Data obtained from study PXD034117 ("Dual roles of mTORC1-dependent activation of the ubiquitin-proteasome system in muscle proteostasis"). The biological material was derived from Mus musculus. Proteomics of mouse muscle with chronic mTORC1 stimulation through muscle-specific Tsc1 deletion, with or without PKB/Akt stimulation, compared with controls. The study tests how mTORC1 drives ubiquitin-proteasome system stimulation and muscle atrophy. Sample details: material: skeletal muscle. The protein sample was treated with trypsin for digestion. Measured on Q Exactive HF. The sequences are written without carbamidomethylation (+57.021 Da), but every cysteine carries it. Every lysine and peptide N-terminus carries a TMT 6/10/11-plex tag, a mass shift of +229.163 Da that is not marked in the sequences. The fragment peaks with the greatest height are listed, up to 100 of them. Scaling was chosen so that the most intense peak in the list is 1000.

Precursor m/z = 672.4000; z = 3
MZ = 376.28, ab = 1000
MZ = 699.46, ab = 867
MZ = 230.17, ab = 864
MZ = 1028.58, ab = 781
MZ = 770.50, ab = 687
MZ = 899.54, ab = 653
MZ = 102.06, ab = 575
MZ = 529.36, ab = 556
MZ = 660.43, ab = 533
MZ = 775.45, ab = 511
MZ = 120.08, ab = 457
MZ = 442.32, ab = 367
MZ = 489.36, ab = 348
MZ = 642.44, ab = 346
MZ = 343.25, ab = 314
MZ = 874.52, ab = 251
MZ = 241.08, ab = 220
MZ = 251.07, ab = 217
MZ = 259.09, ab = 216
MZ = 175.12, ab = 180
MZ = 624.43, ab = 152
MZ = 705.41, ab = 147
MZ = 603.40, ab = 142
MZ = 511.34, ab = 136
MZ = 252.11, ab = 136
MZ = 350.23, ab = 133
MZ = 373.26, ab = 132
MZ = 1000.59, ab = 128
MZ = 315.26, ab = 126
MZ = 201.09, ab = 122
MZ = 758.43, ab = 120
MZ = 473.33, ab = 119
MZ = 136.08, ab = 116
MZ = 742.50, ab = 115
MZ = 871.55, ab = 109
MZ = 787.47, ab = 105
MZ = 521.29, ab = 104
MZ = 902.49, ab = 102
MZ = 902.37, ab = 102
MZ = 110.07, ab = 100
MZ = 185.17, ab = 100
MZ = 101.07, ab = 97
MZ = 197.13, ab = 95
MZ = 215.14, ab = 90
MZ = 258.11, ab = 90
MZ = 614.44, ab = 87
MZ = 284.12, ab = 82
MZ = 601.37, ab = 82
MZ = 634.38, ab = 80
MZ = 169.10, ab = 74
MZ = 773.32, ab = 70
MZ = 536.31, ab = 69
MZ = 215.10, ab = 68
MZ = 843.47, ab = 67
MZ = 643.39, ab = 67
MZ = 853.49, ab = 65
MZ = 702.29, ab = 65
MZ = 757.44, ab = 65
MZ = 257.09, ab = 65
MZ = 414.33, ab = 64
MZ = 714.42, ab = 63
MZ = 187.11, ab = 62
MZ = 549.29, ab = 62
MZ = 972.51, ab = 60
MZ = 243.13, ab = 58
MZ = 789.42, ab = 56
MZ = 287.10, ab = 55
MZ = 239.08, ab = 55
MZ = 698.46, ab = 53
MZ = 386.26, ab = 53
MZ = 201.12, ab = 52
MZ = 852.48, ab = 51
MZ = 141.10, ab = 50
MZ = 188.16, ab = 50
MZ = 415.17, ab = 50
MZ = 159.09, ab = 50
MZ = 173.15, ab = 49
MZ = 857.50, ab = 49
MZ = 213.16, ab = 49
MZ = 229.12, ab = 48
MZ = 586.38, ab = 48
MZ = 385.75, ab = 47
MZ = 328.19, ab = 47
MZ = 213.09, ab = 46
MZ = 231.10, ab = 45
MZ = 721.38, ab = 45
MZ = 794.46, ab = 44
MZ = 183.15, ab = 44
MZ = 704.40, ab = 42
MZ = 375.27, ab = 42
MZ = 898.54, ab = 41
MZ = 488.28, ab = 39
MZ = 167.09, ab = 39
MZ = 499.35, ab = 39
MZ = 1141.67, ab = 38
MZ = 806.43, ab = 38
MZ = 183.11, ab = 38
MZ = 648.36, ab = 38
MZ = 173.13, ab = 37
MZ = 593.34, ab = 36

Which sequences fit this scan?
LVSIGAEEIVDGNLK, high, 99%

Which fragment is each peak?
102.06 imm. E | 169.10 internal-VS-H2O | 173.13 internal-SI-CO | 183.11 internal-SI-H2O | 185.17 internal-IV-CO | 187.11 internal-VS | 201.09 internal-AE | 201.12 internal-SI | 213.16 internal-IV | 215.10 internal-VD | 215.14 internal-EI-CO | 230.17 whole tag | 231.10 internal-EE-CO | 241.08 internal-EE-H2O | 243.13 internal-EI | 258.11 internal-GAE | 259.09 internal-EE | 287.10 internal-DGN | 315.26 a1 | 328.19 internal-IVD | 343.25 b1 | 376.28 y1 | 414.33 a2 | 442.32 b2 | 489.36 y2 | 511.34 b3-H2O | 529.36 b3 | 586.38 y3-NH3 | 603.40 y3 | 614.44 a4 | 624.43 b4-H2O | 642.44 b4 | 660.43 y4 | 699.46 b5 | 742.50 a6 | 757.44 y5-H2O | 758.43 y5-NH3 | 770.50 b6 | 775.45 y5 | 857.50 y6-NH3 | 871.55 a7 | 874.52 y6 | 899.54 b7 | 1000.59 a8 | 1028.58 b8 | 1141.67 b9

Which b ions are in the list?
b1, b2, b3, b4, b5, b6, b7, b8 and b9.

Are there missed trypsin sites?
The peptide contains none.